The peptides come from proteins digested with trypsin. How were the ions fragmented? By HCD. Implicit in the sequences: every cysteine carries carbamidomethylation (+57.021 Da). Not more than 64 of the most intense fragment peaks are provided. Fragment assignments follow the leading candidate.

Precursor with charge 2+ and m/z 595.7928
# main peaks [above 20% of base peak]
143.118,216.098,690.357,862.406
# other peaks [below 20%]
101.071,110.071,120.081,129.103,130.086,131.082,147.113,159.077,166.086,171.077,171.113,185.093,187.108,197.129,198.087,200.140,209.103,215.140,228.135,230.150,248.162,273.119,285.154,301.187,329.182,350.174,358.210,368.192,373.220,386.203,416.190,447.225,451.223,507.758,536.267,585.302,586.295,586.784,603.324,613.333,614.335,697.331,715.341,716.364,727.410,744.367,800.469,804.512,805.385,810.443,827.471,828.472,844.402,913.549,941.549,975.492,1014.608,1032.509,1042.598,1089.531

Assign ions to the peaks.
  120.081 immonium F
  131.082 a2
  143.118 internal-GI-CO
  159.077 b2
  166.086 y1
  171.113 internal-GI
  185.093 internal-PS
  198.087 b3-H2O
  216.098 b3
  228.135 internal-GGI
  285.154 internal-GGIG
  301.187 a4
  329.182 b4
  350.174 y3
  358.210 a5
  368.192 b5-H2O
  386.203 b5
  416.190 internal-GDSR
  447.225 y4
  507.758 y10-H2O^2+
  536.267 y11-H2O^2+
  586.295 y5-NH3
  586.784 precursor-H2O^2+
  603.324 y5
  690.357 y6
  716.364 a8
  744.367 b8
  805.385 y7
  844.402 y8-H2O
  862.406 y8
  975.492 y9
  1032.509 y10
  1089.531 y11

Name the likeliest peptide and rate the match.
TGGIGDSRPPSF
Probability correct: 99%

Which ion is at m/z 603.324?
The ion y5 accounts for m/z 603.324: the last 5 residues (RPPSF), charge 1+.

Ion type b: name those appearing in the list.
b2, b3, b4, b5 and b8.

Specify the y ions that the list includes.
y1, y3, y4, y5, y6, y7, y8, y9, y10 and y11.

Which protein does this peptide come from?
Segment polarity protein dishevelled homolog DVL-3 (DVL3, Q92997), residues 106 to 117 (not unique: other genes encoding it, 1).